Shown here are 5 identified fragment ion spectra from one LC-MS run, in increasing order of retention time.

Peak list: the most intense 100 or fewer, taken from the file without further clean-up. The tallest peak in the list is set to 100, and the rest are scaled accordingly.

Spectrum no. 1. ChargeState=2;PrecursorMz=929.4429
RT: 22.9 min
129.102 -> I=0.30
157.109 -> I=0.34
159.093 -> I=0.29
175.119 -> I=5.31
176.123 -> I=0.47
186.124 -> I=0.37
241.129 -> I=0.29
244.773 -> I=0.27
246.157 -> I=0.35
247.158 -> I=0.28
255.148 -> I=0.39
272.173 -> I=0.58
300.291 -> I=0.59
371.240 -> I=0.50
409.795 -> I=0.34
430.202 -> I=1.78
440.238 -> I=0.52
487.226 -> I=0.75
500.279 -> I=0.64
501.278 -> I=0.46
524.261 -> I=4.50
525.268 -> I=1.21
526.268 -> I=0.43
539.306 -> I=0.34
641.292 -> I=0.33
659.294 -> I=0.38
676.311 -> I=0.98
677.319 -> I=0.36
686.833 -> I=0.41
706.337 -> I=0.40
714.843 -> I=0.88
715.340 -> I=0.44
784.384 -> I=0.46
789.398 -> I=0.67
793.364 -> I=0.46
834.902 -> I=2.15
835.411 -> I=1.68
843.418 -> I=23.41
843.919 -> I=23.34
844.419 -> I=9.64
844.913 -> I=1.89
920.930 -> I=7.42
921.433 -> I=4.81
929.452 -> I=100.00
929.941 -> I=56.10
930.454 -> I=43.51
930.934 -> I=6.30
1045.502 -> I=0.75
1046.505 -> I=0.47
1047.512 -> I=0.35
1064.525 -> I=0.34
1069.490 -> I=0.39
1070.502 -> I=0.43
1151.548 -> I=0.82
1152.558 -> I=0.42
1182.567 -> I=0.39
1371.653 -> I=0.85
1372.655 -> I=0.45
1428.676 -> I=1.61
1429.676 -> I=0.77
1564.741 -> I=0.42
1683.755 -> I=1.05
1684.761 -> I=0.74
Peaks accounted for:
157.109 → y1-18
175.119 → y1
176.123 → y1+i
430.202 → b4
487.226 → b5
676.311 → y6
677.319 → y6+i
706.337 → y13-17^2
714.843 → y13^2
715.340 → y13^2+i
784.384 → y14-17^2
789.398 → y7
834.902 → y15-17^2
835.411 → y15-17^2+i
843.418 → y15^2
843.919 → y15^2+i
844.419 → y15^2+2i
844.913 → y15^2+3i
920.930 → parent-17^2
921.433 → parent-17^2+i
1045.502 → y9-18
1046.505 → y9-18+i
1047.512 → y9-18+2i
1069.490 → b10
1070.502 → b10+i
1182.567 → b11
1371.653 → y12
1372.655 → y12+i
1428.676 → y13
1429.676 → y13+i
1683.755 → b16
1684.761 → b16+i
Ranked matches: {"GDTRGPPNHHLGPMSER": "90%"}
Matched intensity: 30%
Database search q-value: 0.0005
Protein: pre-mRNA 3' end processing protein WDR33 (Wdr33, Q8K4P0)
Position in protein: 951-967
Measured neutral mass: 1856.871 Da
Stretches of unproven order: G1-D2, T3-R4, P6-H10, G12-E16

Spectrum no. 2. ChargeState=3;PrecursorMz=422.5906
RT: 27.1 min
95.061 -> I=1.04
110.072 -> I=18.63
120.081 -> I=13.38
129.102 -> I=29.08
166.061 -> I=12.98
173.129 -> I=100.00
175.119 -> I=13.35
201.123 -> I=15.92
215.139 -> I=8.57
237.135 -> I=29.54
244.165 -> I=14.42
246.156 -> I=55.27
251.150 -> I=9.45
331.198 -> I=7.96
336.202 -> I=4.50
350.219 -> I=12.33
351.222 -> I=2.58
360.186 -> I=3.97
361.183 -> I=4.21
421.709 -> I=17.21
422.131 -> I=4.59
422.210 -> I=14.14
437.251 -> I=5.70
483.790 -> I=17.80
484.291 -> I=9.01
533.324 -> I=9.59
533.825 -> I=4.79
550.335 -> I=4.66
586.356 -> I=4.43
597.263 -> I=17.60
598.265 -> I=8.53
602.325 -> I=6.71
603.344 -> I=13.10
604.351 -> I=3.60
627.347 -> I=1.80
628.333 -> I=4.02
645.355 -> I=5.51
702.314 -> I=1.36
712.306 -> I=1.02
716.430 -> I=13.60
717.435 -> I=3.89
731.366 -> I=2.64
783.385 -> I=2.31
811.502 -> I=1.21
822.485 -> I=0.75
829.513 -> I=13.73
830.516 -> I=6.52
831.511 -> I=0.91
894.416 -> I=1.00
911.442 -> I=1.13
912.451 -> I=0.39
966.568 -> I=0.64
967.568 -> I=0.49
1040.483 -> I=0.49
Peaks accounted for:
110.072 → Imm-H
129.102 → y1-18
173.129 → a2
201.123 → b2
237.135 → int(VH)
244.165 → y2
251.150 → int(HL)
331.198 → y3
336.202 → int(VVH)
350.219 → int(VHL)
351.222 → int(VHL)+i
360.186 → int(SGKS)
437.251 → b4
483.790 → y9^2
484.291 → y9^2+i
533.324 → y10^2
533.825 → y10^2+i
550.335 → b5
603.344 → y6
604.351 → y6+i
716.430 → y7
717.435 → y7+i
811.502 → y8-18
829.513 → y8
830.516 → y8+i
966.568 → y9
967.568 → y9+i
Ranked matches: {"TVVHLLSGKSPK": "99%"}
Matched intensity: 63%
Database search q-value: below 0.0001
Protein: Treacle protein (Tcof1, O08784)
Position in protein: 145-156
Measured neutral mass: 1264.750 Da
Stretches of unproven order: T1-V2, S7-K9, P11-K12

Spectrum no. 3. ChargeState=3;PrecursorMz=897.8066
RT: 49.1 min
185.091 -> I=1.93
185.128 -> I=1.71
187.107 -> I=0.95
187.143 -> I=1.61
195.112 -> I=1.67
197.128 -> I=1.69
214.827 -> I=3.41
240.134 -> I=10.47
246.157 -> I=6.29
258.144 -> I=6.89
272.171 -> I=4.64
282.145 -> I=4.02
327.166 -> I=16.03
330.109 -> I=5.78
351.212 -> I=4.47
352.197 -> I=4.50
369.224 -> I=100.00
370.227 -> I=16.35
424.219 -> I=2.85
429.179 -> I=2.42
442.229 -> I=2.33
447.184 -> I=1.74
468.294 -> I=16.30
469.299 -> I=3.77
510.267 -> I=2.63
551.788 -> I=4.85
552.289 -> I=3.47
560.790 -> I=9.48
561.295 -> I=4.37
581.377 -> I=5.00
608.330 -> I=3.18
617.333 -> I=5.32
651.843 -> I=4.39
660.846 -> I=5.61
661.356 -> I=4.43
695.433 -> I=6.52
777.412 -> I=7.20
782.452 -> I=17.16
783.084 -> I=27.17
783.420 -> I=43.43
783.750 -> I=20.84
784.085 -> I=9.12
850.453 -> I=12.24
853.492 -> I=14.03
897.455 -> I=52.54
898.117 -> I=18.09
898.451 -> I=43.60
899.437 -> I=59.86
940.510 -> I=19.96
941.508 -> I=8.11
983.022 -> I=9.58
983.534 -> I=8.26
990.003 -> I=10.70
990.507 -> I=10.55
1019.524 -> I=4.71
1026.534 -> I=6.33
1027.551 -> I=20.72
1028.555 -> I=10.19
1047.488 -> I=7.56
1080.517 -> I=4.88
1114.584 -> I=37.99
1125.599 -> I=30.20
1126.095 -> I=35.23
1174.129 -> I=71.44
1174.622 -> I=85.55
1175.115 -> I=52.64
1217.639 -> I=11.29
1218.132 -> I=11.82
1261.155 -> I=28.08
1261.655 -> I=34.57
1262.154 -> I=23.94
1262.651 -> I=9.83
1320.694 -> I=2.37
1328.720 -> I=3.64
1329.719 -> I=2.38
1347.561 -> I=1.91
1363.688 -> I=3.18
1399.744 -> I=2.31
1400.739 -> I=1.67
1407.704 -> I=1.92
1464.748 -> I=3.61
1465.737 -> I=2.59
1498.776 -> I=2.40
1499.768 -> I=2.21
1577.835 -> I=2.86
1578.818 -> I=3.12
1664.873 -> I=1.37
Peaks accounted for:
185.091 → int(SP)
187.107 → int(VS)
195.112 → int(PP)
197.128 → int(VP)
240.134 → b3-18
258.144 → b3
272.171 → y2
282.145 → int(SPP)
327.166 → b4-18
351.212 → y3-18
352.197 → y3-17
369.224 → y3
370.227 → y3+i
424.219 → b5-18
442.229 → b5
468.294 → y4
469.299 → y4+i
581.377 → y5
782.452 → y7
853.492 → y8
940.510 → y9
941.508 → y9+i
983.022 → y20^2
990.003 → b22-18^2
990.507 → b22-18^2+i
1026.534 → y21^2
1027.551 → y10
1028.555 → y10+i
1114.584 → y11
1125.599 → y23^2
1126.095 → y23^2+i
1174.129 → y24^2
1174.622 → y24^2+i
1175.115 → y24^2+2i
1217.639 → y25^2
1218.132 → y25^2+i
1261.155 → y26^2
1261.655 → y26^2+i
1262.154 → y26^2+2i
1262.651 → y26^2+3i
1328.720 → y13
1329.719 → y13+i
1363.688 → b15
1399.744 → y14
1400.739 → y14+i
1464.748 → b16
1577.835 → b17
1664.873 → b18
Ranked matches: {"AVSSPPTSPRPGSAATISSSASNIVPPR": "99%"}
Matched intensity: 66%
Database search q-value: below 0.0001
Protein: Signal recognition particle subunit SRP72 (Srp72, F8VQC1)
Position in protein: 618-645
Measured neutral mass: 2690.398 Da
Stretches of unproven order: A1-V2, P6-T7, P9-A14, S22-N23, P27-R28

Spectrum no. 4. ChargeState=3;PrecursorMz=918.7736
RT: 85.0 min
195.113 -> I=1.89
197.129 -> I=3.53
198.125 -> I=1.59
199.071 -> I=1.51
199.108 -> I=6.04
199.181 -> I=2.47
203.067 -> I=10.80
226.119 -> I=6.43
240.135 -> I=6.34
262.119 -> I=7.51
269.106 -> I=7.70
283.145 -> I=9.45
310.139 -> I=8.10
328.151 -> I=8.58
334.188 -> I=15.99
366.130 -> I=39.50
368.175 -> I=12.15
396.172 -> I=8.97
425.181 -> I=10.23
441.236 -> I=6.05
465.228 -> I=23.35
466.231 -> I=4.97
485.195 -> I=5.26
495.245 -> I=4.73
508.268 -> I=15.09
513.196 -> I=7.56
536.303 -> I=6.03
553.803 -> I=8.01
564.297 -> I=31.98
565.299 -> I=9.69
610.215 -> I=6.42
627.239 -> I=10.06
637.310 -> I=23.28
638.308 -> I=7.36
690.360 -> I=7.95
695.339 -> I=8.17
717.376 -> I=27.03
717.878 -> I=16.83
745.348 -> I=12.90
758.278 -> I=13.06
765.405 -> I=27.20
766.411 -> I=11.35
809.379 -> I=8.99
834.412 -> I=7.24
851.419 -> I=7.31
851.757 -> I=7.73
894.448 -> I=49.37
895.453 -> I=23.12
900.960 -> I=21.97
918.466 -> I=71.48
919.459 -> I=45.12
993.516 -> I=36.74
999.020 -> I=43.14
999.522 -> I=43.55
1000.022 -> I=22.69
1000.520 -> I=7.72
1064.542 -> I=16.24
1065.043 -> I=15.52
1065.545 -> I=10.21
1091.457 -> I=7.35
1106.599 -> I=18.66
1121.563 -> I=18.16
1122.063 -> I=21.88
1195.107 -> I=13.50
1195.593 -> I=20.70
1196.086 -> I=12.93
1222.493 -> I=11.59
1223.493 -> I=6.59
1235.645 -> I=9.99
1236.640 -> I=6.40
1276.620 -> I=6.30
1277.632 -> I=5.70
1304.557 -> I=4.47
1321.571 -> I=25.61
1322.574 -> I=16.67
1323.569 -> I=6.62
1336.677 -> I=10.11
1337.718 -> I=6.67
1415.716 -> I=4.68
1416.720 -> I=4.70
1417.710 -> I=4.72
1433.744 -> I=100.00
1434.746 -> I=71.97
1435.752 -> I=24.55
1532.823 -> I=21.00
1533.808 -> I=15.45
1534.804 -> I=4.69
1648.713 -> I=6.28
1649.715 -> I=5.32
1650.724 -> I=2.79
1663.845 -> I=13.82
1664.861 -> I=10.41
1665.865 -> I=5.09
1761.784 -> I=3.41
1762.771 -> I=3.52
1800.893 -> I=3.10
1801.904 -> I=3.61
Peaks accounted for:
197.129 → int(PV)
199.108 → int(PT)
203.067 → b2
262.119 → int(FN)
269.106 → int(HM)
310.139 → int(PTE-18)
328.151 → int(PTE)
334.188 → int(PVH)
366.130 → b3
368.175 → int(VHM)
425.181 → int(YFN)
441.236 → int(PTEL)
465.228 → int(MPVH)
466.231 → int(MPVH)+i
508.268 → y3
513.196 → b4
553.803 → y8^2
564.297 → int(PVHMV)
565.299 → int(PVHMV)+i
610.215 → b5-17
627.239 → b5
637.310 → y4
638.308 → y4+i
717.376 → y11^2
717.878 → y11^2+i
758.278 → b6
765.405 → y5
766.411 → y5+i
851.419 → y20^3
851.757 → y20^3+i
894.448 → y6
895.453 → y6+i
900.960 → y14^2
993.516 → y7
999.020 → y16^2
999.522 → y16^2+i
1000.022 → y16^2+2i
1000.520 → y16^2+3i
1064.542 → y17^2
1065.043 → y17^2+i
1065.545 → y17^2+2i
1091.457 → b9
1106.599 → y8
1121.563 → y18^2
1122.063 → y18^2+i
1195.107 → y19^2
1222.493 → b10
1223.493 → b10+i
1235.645 → y9
1236.640 → y9+i
1276.620 → y20^2
1304.557 → b11-17
1321.571 → b11
1322.574 → b11+i
1323.569 → b11+2i
1336.677 → y10
1416.720 → y11-17
1433.744 → y11
1434.746 → y11+i
1435.752 → y11+2i
1532.823 → y12
1648.713 → b14
1649.715 → b14+i
1650.724 → b14+2i
1663.845 → y13
1664.861 → y13+i
1665.865 → y13+2i
1761.784 → b15
1800.893 → y14
1801.904 → y14+i
Ranked matches: {"SDYFNMPVHMVPTELVEKEFWR": "99%"}
Matched intensity: 79%
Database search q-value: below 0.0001
Measured neutral mass: 2753.299 Da
Stretches of unproven order: S1-D2, P7-V8, F20-R22

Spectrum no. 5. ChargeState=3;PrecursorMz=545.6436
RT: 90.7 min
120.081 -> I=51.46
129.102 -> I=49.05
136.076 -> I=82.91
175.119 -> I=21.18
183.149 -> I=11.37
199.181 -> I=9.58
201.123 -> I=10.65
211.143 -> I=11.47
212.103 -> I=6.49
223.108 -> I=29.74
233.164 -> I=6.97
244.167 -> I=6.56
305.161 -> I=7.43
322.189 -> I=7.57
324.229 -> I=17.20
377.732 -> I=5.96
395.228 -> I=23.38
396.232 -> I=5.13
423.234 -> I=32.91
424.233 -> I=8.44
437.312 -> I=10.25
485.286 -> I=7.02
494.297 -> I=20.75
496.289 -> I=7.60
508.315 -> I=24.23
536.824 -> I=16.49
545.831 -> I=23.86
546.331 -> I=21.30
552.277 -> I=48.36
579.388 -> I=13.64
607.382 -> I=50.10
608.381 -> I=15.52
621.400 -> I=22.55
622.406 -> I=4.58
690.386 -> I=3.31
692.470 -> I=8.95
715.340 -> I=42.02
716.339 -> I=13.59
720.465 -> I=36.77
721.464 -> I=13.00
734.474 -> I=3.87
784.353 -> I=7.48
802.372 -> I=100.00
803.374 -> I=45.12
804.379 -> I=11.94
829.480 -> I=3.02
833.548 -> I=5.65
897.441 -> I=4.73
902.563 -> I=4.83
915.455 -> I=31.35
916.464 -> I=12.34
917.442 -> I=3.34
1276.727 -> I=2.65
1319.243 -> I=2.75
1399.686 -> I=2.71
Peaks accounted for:
120.081 → Imm-F
136.076 → Imm-Y
175.119 → y1
183.149 → int(PI-28)
201.123 → int(IS)
211.143 → int(PI)
305.161 → y2-17
322.189 → y2
324.229 → int(PIL)
395.228 → int(PSPI)
396.232 → int(PSPI)+i
423.234 → y3
437.312 → int(PILI)
494.297 → b5
508.315 → int(PSPIL)
552.277 → y4
579.388 → a6
607.382 → b6
608.381 → b6+i
621.400 → int(PSPILI)
622.406 → int(PSPILI)+i
692.470 → a7
715.340 → y5
716.339 → y5+i
720.465 → b7
721.464 → b7+i
802.372 → y6
803.374 → y6+i
804.379 → y6+2i
833.548 → b8
897.441 → y7-18
902.563 → b9-18
915.455 → y7
916.464 → y7+i
Ranked matches: {"VPSPILIISYETFR": "99%"}
Matched intensity: 78%
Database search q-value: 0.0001
Protein: DNA repair and recombination protein RAD54-like (Rad54l, P70270)
Position in protein: 266-279
Measured neutral mass: 1633.909 Da
Stretches of unproven order: V1-I5

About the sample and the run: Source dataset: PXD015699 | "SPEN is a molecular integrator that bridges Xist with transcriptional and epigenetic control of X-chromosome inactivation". Sample from Mus musculus. Recorded for this sample: material: nuclear extract; extract: GFP-trap immunoprecipitate. The protein sample was treated with trypsin for digestion. Recorded with HCD fragmentation (instrument: Q Exactive HF-X).